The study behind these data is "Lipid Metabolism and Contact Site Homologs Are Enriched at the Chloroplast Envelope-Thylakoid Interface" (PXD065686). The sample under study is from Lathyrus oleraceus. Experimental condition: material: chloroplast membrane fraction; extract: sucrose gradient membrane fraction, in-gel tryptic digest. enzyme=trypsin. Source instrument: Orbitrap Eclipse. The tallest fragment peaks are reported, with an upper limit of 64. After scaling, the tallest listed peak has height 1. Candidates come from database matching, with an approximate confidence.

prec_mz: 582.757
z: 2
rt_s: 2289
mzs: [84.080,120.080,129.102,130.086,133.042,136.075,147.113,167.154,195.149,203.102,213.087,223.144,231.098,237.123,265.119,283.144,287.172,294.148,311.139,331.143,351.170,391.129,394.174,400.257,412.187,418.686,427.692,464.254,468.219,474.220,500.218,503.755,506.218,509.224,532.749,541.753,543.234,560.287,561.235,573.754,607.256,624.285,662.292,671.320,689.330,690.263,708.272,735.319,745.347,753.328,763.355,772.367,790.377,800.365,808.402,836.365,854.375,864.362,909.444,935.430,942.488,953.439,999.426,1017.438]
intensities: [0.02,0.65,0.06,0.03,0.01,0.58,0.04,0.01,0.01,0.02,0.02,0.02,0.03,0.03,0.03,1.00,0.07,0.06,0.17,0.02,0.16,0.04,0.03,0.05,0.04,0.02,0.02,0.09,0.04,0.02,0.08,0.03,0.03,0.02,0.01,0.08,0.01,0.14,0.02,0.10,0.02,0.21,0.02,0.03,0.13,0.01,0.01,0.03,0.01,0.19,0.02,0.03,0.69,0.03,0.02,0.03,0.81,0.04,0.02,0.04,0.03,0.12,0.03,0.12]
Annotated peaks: 147.113 y1 | 294.148 y2 | 351.170 y3 | 464.254 y4 | 624.285 y5 | 753.328 y6 | 854.375 y7 | 427.692 y7^2+ | 1017.438 y8 | 509.224 y8^2+ | 311.139 b2 | 412.187 b3 | 129.102 y1-H2O | 130.086 y1-NH3 | 287.172 y3-CH4SO | 400.257 y4-CH4SO | 560.287 y5-CH4SO | 607.256 y5-NH3 | 689.330 y6-CH4SO | 735.319 y6-H2O | 790.377 y7-CH4SO | 836.365 y7-H2O | 418.686 y7-H2O^2+ | 953.439 y8-CH4SO | 999.426 y8-H2O | 500.218 y8-H2O^2+ | 394.174 b3-H2O | 283.144 a2 | 573.754 parent-H2O^2+ | 203.102 internal TE-CO | 213.087 internal TE-H2O | 231.098 internal TE | 237.123 internal YT-CO | 265.119 internal YT | 331.143 internal C(cam)LG | 391.129 internal TEC(cam) | 84.080 immonium K-NH3 | 120.080 immonium F | 133.042 immonium C(cam) | 136.075 immonium Y
Hits: {"FYTEC(cam)LGM(ox)K": "99%"}
Molecular formula: C51H77N11O16S2; Calculated mass: 1163.4991 Da; Explained intensity: 91%; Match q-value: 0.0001; Measured neutral mass: 1163.499 Da